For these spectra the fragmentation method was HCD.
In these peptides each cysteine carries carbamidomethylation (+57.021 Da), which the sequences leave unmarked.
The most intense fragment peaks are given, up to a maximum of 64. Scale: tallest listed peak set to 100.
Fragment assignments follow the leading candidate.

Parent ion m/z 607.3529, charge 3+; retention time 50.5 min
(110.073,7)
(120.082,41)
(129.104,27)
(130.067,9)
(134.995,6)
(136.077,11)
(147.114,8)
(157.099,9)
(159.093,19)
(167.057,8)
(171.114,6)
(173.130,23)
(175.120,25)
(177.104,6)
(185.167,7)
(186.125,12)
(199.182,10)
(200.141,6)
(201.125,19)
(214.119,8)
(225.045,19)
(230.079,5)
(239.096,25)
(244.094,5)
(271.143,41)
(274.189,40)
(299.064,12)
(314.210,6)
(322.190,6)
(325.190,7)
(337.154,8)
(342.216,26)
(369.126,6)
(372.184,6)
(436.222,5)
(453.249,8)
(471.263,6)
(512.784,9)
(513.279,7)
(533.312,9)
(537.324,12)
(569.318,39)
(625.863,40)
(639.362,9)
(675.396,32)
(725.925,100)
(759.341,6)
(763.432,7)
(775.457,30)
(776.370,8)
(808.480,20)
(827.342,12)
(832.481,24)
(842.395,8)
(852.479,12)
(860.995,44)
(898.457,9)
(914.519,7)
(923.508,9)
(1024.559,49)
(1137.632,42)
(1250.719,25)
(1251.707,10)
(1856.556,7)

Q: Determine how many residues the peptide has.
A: The peptide is 16 residues long.

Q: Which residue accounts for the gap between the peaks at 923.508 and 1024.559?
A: A difference of 101.051 is observed; it matches threonine (T), residue mass 101.048.

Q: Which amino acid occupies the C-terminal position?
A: Arginine (R).

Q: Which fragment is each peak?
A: y12++ at 725.925, y8 at 1024.559, y15++ at 860.995, y9 at 1137.632, imm. F at 120.082, b3 at 271.143, y10++ at 625.863, y9++ at 569.318, y11++ at 675.396, y13++ at 775.457, a2 at 129.104, y10 at 1250.719, y1 at 175.120, y14++ at 832.481, internal VT-CO at 173.130, y6 at 808.480, internal VT at 201.125, y15-NH3++ at 852.479, internal NV-CO at 186.125, y8++ at 512.784, y7 at 923.508, b2 at 157.099, y4 at 533.312, b5-H2O at 453.249, internal NV at 214.119, b5 at 471.263, internal TVI at 314.210

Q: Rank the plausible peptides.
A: {"VGNVTVIITDFKEKTR": "99%"}

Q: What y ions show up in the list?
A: y1, y4, y6, y7, y8, y9, y10, y11, y12, y13, y14 and y15.

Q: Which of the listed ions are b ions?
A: b2, b3 and b5.